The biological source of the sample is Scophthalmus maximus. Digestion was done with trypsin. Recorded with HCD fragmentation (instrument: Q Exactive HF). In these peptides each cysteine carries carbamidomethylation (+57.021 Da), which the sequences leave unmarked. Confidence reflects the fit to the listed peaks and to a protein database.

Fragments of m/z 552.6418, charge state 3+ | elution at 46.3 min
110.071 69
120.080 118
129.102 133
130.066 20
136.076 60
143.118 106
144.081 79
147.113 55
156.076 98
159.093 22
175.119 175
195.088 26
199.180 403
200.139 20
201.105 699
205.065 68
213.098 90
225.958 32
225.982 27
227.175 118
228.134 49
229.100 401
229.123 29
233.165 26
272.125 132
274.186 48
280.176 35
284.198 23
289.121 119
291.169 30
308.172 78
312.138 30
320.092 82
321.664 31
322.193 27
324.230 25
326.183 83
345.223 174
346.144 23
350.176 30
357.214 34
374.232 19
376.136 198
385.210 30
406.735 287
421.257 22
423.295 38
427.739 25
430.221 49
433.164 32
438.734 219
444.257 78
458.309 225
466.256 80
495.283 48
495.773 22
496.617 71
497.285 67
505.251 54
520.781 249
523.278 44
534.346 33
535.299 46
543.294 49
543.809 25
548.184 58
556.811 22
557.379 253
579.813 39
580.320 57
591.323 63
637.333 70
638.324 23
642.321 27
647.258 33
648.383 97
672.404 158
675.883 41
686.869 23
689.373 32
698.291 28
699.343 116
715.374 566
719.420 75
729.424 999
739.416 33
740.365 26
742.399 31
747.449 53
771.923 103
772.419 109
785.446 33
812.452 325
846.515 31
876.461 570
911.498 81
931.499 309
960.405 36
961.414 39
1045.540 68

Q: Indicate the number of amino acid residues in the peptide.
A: Residues: 15.

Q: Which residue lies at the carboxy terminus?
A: Arginine (R)

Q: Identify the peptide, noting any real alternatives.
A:
1) IIGVDLNPDKFPTAR, 99%

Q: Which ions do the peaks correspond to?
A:
y1 +R: 175.119
y4 +PTA: 444.257
y5 +F: 591.323
y6 +K: 719.420
y8 +PD: 931.499
y8 2+: 466.256
y9 +N: 1045.540
y9 2+: 523.278
y10 2+ +L: 579.813
y11 2+ +D: 637.333
y12 2+ +V: 686.869
y13 2+ +G: 715.374
y14 2+ +I: 771.923
b2 +II: 227.175
b3 +G: 284.198
a2: 199.180
GVD internal: 272.125
IGVD internal: 385.210
immonium F: 120.080
y14 2+ isotope: 772.419

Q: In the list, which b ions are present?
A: b2 and b3.

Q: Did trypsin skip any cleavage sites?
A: No cut occurred after K10, so the count is 1.